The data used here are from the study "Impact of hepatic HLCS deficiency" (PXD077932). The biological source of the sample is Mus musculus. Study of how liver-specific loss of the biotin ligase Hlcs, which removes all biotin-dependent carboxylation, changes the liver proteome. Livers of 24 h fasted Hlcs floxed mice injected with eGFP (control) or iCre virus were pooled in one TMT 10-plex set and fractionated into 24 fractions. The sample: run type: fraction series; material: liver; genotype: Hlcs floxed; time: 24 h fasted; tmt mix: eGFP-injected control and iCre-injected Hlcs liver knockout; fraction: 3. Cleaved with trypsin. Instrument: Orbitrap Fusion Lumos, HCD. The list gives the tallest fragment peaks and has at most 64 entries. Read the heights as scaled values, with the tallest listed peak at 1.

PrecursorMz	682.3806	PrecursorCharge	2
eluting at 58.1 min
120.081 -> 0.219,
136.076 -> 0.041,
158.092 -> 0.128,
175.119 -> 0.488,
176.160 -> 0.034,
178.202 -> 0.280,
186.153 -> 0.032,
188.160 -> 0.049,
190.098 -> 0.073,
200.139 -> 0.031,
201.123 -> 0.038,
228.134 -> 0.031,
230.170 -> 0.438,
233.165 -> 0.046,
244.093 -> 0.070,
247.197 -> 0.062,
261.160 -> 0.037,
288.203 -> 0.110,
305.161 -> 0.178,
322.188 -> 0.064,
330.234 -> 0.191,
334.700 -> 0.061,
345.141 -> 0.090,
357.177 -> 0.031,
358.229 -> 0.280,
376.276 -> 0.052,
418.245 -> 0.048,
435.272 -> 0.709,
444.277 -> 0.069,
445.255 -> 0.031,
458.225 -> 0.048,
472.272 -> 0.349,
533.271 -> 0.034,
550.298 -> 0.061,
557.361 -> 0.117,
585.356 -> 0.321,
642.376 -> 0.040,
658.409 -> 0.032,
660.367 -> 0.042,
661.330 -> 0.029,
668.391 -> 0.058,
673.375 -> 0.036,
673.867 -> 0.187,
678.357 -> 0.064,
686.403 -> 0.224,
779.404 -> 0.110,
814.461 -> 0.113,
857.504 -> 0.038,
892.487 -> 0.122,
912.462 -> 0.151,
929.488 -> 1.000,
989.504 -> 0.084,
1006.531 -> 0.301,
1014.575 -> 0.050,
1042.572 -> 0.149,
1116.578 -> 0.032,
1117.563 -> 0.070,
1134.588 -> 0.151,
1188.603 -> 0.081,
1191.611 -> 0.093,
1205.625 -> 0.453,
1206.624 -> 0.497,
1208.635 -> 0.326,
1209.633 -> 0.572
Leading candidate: [TMT6plex]-QNLTQDLFR
Estimated probability: 99%
PTMs: a TMT 6/10/11-plex tag on the N-terminus | Calculated monoisotopic mass: 1362.7459 Da | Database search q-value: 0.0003 | From protein: 3-hydroxyisobutyryl-CoA hydrolase, mitochondrial (Hibch, Q8QZS1) | Protein positions: 110-118 | Residues the ladder does not order: none
Fragment assignments:
175.119,y1
322.188,y2
435.272,y3
550.298,y4
678.357,y5
779.404,y6
892.487,y7
1006.531,y8
358.229,b1
472.272,b2
585.356,b3
686.403,b4
814.461,b5
929.488,b6
1042.572,b7
158.092,y1-NH3
305.161,y2-NH3
418.245,y3-NH3
533.271,y4-NH3
661.330,y5-NH3
989.504,y8-NH3
668.391,b4-H2O
912.462,b6-NH3
330.234,a1
444.277,a2
557.361,a3
658.409,a4
1014.575,a7
673.375,prec-H2O++
673.867,prec-NH3++
200.139,int NL-CO
228.134,int NL
233.165,int LF-CO
244.093,int QD
261.160,int LF
345.141,int TQD
357.177,int QDL
458.225,int LTQD
120.081,Imm-F
230.170,intact tag